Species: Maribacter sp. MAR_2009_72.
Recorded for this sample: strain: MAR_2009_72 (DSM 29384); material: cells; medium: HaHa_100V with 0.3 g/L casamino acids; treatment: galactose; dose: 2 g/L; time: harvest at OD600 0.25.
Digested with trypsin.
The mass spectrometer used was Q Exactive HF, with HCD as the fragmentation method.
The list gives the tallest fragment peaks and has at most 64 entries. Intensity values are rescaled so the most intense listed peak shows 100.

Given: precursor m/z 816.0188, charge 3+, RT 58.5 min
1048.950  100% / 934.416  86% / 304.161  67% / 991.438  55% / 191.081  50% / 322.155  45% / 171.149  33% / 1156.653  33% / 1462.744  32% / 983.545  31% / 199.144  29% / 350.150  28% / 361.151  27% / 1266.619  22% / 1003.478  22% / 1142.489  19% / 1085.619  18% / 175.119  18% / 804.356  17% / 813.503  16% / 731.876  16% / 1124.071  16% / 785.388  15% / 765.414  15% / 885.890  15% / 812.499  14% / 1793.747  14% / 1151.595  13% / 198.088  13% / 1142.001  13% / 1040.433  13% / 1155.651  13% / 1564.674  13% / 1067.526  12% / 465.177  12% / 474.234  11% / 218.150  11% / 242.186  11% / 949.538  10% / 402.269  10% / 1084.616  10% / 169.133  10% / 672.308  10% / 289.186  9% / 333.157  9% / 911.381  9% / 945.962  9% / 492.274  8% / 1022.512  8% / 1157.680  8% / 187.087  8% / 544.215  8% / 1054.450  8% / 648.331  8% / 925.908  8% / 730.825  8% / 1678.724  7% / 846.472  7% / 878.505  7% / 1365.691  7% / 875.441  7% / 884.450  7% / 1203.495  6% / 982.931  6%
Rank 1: YWDNPYFTRYENYNTDER, 0.99
Monoisotopic mass: 2445.0298 Da; Precursor mass error: +1.9 ppm; Intensity explained: 42%; Backbone bonds with an ion: 12 of 17; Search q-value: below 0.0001; Order not shown by the fragments: T8-R9, N12-D16
Ion assignments: {"175.119": "y(1)", "304.161": "y(2)", "911.381": "y(7)", "1040.433": "y(8)", "1203.495": "y(9)", "730.825": "y(11)(2+)", "804.356": "y(12)(2+)", "885.890": "y(13)(2+)", "934.416": "y(14)(2+)", "991.438": "y(15)(2+)", "1048.950": "y(16)(2+)", "1142.001": "y(17)(2+)", "350.150": "b(2)", "465.177": "b(3)", "925.908": "y(14)-NH3(2+)", "982.931": "y(15)-NH3(2+)", "322.155": "a(2)"}